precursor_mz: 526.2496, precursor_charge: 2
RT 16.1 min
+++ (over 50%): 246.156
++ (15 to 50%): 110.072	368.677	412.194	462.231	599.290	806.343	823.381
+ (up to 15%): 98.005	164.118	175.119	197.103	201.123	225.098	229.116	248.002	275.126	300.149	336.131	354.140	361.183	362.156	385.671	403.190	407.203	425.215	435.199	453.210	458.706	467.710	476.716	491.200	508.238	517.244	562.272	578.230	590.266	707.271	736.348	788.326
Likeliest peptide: VESHHTDAR
Assignment confidence: very strong, 99%
Alternative assignments: none in contention
Molecular formula: C42H66N16O16; Monoisotopic mass: 1050.4843 Da; Precursor error: +0.4 ppm; Cleavages seen: 8 of 8; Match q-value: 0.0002; Neutral mass: 1050.485 Da; Residues whose order the peaks leave open: none
Peak annotations: y2 246.156, y5 599.290, y7^2+ 412.194, immonium H 110.072, b7 806.343, y7 823.381, y4 462.231, y6^2+ 368.677, a2 201.123, int SH 225.098, y8^2+ 476.716, b2 229.116, y1 175.119, b4 453.210, p-H2O^2+ 517.244, a4 425.215, y6 736.348, int ESH 354.140, y7-H2O^2+ 403.190, y5^2+ 300.149, y8-H2O^2+ 467.710, a5 562.272, int ESHH 491.200, int SH-CO 197.103, b7-H2O 788.326, y3 361.183, b5 590.266, int SHH 362.156, b4-H2O 435.199, int ESH-H2O 336.131, int HH 275.126

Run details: Enzyme used for proteolysis: trypsin. The spectra were recorded on Q Exactive.